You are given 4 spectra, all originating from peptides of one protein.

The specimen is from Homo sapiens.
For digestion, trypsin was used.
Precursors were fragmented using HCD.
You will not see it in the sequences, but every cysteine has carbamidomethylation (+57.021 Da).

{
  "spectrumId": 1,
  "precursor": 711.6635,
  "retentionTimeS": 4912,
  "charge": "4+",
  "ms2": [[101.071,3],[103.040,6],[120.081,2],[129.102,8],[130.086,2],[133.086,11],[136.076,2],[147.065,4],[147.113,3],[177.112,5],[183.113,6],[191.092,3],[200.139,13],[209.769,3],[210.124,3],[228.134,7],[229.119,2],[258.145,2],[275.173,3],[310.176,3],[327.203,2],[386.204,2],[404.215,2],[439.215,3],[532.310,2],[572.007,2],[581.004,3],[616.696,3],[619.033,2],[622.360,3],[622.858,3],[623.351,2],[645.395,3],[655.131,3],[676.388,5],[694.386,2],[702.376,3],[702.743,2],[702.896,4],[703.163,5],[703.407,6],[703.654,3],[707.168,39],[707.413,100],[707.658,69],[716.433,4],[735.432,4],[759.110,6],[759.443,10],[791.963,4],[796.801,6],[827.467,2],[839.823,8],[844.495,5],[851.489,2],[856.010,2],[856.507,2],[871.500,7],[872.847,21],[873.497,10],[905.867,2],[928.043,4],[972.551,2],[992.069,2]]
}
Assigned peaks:
101.07  a_1
129.10  y_1-H2O
130.09  y_1-NH3
147.11  y_1
200.14  a_2
210.12  b_2-H2O
228.13  b_2
229.12  int. VE
258.15  y_2-NH3
275.17  y_2
310.18  b_3-NH3
327.20  b_3
386.20  y_3-H2O
404.22  y_3
439.22  b_4-NH3
532.31  y_4
616.70  y_16^3
622.36  b_6-H2O
622.86  b_11-NH3^2
645.40  y_5
707.17  prec-H2O^4
707.41  prec-NH3^4
707.66  prec-NH3^4 M+1
716.43  y_6
735.43  y_19^3
759.11  y_20^3
759.44  y_20^3 M+1
791.96  y_14^2
796.80  y_21^3
827.47  y_7-NH3
839.82  y_22^3
844.50  y_7
856.01  y_15^2
856.51  y_15^2 M+1
871.50  b_16-NH3^2
872.85  y_23^3
905.87  y_24^3
928.04  b_17-NH3^2
972.55  y_8
992.07  b_18-NH3^2
Putative peptide: QVVELAVKEHKAEILALQQALKEQK
Certainty: 0.99
Not ruled out: none close

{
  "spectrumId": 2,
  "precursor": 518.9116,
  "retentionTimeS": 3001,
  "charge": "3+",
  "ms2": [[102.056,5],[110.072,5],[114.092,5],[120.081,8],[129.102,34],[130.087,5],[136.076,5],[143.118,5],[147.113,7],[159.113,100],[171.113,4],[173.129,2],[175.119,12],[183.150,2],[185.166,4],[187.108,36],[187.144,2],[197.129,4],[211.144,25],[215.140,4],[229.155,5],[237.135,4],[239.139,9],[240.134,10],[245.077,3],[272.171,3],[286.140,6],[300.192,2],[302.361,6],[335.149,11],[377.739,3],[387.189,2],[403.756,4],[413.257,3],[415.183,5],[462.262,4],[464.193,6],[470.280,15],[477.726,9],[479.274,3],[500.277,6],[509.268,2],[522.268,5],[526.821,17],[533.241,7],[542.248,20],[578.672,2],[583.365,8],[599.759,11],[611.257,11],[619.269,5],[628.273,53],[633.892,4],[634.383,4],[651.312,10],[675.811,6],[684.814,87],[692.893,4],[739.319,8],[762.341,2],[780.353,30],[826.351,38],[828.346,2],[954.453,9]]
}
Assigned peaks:
102.06  imm E
120.08  imm F
143.12  int. LG-CO
159.11  a_2
171.11  int. LG
175.12  y_1
187.11  b_2
245.08  int. DE
286.14  int. LGD
300.19  b_3
335.15  y_2
415.18  int. LGDE
464.19  y_3
477.73  y_7^2
533.24  y_8-H2O^2
542.25  y_8^2
599.76  y_9^2
611.26  y_4
619.27  y_10-H2O^2
628.27  y_10^2
675.81  y_11-H2O^2
684.81  y_11^2
739.32  y_5
826.35  y_6
954.45  y_7
Putative peptide: SVLGDEKSQFECR
Certainty: 0.99
Not ruled out: none close

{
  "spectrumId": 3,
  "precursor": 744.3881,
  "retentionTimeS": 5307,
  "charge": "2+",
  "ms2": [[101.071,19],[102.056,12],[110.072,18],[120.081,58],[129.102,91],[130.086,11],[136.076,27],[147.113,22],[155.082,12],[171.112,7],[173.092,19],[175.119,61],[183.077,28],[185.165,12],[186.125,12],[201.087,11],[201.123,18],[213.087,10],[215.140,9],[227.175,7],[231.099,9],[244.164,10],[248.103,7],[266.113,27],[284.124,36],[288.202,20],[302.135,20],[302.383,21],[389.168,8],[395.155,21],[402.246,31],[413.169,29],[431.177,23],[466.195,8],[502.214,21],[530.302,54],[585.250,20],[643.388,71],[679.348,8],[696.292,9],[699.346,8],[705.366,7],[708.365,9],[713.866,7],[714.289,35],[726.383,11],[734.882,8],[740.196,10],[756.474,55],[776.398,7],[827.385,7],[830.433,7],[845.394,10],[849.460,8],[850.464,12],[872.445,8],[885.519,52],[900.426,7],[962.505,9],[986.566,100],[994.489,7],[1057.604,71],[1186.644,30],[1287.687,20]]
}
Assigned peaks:
101.07  imm Q
102.06  imm E
173.09  a_2
175.12  y_1
183.08  b_2-H2O
201.09  b_2
213.09  int. TE-H2O
227.18  int. LL
231.10  int. TE
284.12  b_3-H2O
288.20  y_2
302.14  b_3
389.17  int. STEA
402.25  y_3
413.17  b_4-H2O
431.18  b_4
502.21  b_5
530.30  y_4
585.25  b_6-H2O
643.39  y_5
679.35  y_12-NH3^2
714.29  b_7-H2O
756.47  y_6
827.39  b_8-H2O
845.39  b_8
885.52  y_7
986.57  y_8
1057.60  y_9
1186.64  y_10
1287.69  y_11
Putative peptide: [+42.0106]-ASTEATELLQNIR
Certainty: 0.99
Not ruled out: none close

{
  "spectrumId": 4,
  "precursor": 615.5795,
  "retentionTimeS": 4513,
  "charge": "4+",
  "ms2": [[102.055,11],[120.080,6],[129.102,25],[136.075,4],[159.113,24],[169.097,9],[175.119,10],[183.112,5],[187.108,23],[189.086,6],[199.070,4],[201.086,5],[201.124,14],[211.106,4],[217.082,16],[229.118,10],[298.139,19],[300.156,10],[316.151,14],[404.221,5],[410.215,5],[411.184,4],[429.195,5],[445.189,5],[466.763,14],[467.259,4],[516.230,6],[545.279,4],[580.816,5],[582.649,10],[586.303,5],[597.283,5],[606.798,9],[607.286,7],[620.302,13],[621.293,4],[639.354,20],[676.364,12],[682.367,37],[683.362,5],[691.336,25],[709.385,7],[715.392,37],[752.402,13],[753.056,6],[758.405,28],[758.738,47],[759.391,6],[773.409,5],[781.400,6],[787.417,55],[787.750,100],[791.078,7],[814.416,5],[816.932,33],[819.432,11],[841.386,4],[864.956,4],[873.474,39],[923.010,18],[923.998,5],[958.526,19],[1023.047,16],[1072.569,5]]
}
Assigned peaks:
102.06  imm E
159.11  a_2
169.10  b_2-H2O
175.12  y_1
183.11  int. LS-H2O
187.11  b_2
189.09  int. SE-CO
199.07  int. SE-H2O
201.09  int. EA
201.12  int. LS
211.11  int. EV-H2O
217.08  int. SE
229.12  int. EV
298.14  b_3-H2O
300.16  int. VEA
316.15  b_3
404.22  y_3
410.22  y_7^2
429.20  int. EVEA
466.76  y_8^2
580.82  y_10^2
582.65  y_15^3
597.28  b_6-H2O
620.30  y_5
639.35  y_17^3
682.37  y_18^3
691.34  y_6
709.39  y_12^2
715.39  y_19^3
758.41  y_20^3
758.74  y_20^3 M+1
773.41  y_13^2
787.42  y_21^3
787.75  y_21^3 M+1
816.93  y_14^2
819.43  y_7
864.96  y_15-NH3^2
873.47  y_15^2
923.01  y_16^2
958.53  y_17^2
1023.05  y_18^2
1072.57  y_19^2
Putative peptide: VSEVEAVLSQKEVELKASETQR
Certainty: 0.99
Not ruled out: none close

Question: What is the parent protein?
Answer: Citron Rho-interacting kinase (CIT, O14578).